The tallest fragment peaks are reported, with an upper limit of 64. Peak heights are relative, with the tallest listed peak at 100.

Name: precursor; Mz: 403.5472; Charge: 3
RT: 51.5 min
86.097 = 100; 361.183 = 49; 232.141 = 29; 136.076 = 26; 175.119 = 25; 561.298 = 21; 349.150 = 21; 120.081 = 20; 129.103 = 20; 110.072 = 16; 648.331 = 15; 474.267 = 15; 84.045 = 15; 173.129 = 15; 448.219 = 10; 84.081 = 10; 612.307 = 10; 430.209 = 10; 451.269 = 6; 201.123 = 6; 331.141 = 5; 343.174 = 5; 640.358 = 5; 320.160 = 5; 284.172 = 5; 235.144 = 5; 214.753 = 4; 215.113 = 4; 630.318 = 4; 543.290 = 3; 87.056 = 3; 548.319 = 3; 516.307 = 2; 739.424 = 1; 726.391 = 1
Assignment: QGYVLSSIEGR
Probability correct: 0.99
PTMs: none | Precursor mass error: +0.1 ppm | From protein: Mitotic checkpoint protein BUB3 (Bub3, Q9WVA3) | Protein positions: 192-202 | Taxon: Mus musculus | Order not shown by the fragments: Q1-Y3
Ion assignments: 86.097 Imm-L/I | 361.183 y3+ | 232.141 y2+ | 136.076 Imm-Y | 175.119 y1+ | 561.298 b5+ | 349.150 b3+ | 648.331 b6+ | 474.267 y4+ | 84.045 Imm-E-H2O | 173.129 LS-CO internal | 448.219 b4+ | 430.209 b4-H2O+ | 201.123 LS internal | 331.141 b3-H2O+ | 343.174 y3-H2O+ | 320.160 GYV internal | 215.113 y2-NH3+ | 630.318 b6-H2O+ | 543.290 b5-H2O+

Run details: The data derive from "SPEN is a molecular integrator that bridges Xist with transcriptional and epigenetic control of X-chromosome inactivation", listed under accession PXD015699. Sampled organism(s): Mus musculus. Nuclear extracts from 50 million cells, sonication and Benzonase digestion, overnight GFP-trap magnetic agarose immunoprecipitation, five washes. The proteins had been digested by trypsin. Mass spectrometer Q Exactive HF-X, fragmentation HCD.